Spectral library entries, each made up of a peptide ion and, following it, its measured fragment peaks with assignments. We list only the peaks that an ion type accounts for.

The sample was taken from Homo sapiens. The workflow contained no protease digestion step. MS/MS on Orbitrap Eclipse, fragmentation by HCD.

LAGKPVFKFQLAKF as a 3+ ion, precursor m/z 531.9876
(612.861 999) <y10^2+>
(120.080 776) <immonium F>
(295.175 579) <y5-17^2+>
(705.920 550) <y12^2+ isotope>
(705.422 535) <y12^2+>
(157.132 525) <a2>
(740.937 512) <y13^2+>
(294.184 362) <y2>
(166.085 357) <y1>
(1028.590 292) <y8>
(753.436 268) <y6>
(589.325 255) <y5-17>
(1224.733 231) <y10>
(715.441 216) <b13^2+ isotope>
(441.265 176) <y7^2+>
(478.301 155) <y4>
(714.937 149) <b13^2+>
Certainty: almost certain

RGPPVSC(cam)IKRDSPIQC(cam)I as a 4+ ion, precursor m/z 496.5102
(564.635 999) <b15^3+>
(782.421 655) <b14^2+>
(133.042 626) <immonium C(cam)>
(521.952 563) <b14^3+>
(311.180 409) <b3>
(846.443 372) <b15^2+>
(292.131 370) <y2>
(507.297 339) <b5>
(484.255 330) <b13^3+>
(617.981 246) <b16^3+>
(204.620 244) <b4^2+>
(214.128 236) <b2>
(132.101 227) <y1>
(677.345 223) <b12^2+>
(754.362 207) <b7>
(633.836 182) <b11^2+>
(668.354 172) <b12-18^2+>
(274.121 171) <y2-18>
(594.333 158) <b6>
Certainty: almost certain

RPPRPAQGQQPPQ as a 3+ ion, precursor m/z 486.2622
(558.802 999) <b10^2+>
(341.181 439) <y3>
(494.774 319) <b9^2+>
(244.128 249) <y2>
(550.290 95) <b10-17^2+>
(430.745 74) <b8^2+>
(607.331 49) <b11^2+>
(147.075 42) <y1>
(402.233 34) <b7^2+>
(422.229 33) <b8-17^2+>
(195.112 27) <int(PP)>
(324.156 20) <y3-17>
(227.102 19) <y2-17>
(186.086 17) <int(QG)>
(490.285 14) <b4-17>
(549.797 14) <b10-18^2+>
(129.065 14) <y1-18>
(130.050 10) <y1-17>
Certainty: almost certain

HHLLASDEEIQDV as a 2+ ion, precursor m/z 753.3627
(1032.475 999) <b9>
(1145.557 422) <b10>
(275.125 336) <b2>
(343.162 273) <y3-18>
(516.742 264) <b9^2+>
(903.433 257) <b8>
(370.198 237) <b3-18>
(774.389 212) <b7>
(572.331 188) <b5>
(388.208 177) <b3>
(501.294 173) <b4>
(244.092 170) <int(QD)>
(452.221 130) <b8^2+>
(361.172 128) <y3>
(233.112 115) <y2>
(242.149 102) <int(IQ)>
(1004.482 94) <a9>
(1117.565 87) <a10>
(227.066 76) <int(DE-18)>
(1273.621 75) <b11>
(1014.461 67) <b9-18>
(637.320 66) <b11^2+>
(659.362 65) <b6>
(387.698 65) <b7^2+>
(357.177 65) <int(IQD)>
(694.828 62) <b12^2+>
(251.149 61) <int(HL)>
(259.093 53) <int(EE)>
(245.079 45) <int(DE)>
(641.351 40) <b6-18>
(247.129 38) <a2>
(374.119 38) <int(DEE)>
(461.154 37) <int(SDEE)>
(1127.546 37) <b10-18>
(507.738 36) <b9-18^2+>
(364.233 30) <int(HLL)>
(216.098 29) <int(QD-28)>
(435.269 28) <int(HLLA)>
(544.339 27) <a5>
(241.081 27) <int(EE-18)>
(223.155 25) <int(HL-28)>
(756.379 25) <b7-18>
Certainty: almost certain